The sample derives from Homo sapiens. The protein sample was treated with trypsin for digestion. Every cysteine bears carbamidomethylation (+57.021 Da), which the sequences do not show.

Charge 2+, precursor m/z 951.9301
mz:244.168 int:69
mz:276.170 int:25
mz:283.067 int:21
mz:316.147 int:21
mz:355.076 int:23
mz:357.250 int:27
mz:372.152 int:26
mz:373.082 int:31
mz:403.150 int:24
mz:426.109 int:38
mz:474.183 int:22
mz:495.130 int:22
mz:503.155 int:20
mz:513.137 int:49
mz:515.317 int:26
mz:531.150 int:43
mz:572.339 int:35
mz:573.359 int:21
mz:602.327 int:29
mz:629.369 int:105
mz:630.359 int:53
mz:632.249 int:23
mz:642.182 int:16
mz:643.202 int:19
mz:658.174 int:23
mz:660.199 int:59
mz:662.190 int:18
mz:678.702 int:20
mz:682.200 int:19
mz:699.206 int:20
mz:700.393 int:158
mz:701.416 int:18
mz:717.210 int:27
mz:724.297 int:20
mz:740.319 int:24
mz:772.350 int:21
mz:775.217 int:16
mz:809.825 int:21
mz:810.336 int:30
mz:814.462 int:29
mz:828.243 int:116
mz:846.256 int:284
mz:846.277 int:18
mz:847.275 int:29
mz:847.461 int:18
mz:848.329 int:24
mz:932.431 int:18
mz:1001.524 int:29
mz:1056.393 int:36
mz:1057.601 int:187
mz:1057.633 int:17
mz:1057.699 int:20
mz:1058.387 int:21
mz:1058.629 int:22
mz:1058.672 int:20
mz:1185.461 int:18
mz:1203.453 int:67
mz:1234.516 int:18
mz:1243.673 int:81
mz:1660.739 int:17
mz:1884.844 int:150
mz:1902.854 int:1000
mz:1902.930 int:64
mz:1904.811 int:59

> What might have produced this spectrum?
EY(ph)ASEGEPLFAGGSAIPK
Conf.: confident, 99%

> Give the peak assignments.
ion	m/z
y2+	244.168
y3+	357.250
y5+	515.317
y6+	572.339
y7+	629.369
y8+	700.393
y9+	847.461
y11+	1057.601
y13+	1243.673
b2+	373.082
b4+	531.150
b5+	660.199
b6+	717.210
b7+	846.256
b9+	1056.393
b10+	1203.453
b2-H2O+	355.076
b3-H2O+	426.109
b4-H2O+	513.137
b5-H2O+	642.182
b6-H2O+	699.206
b7-H2O+	828.243
b10-H2O+	1185.461
a4+	503.155
precursor+	1902.854
internal SEGE	403.150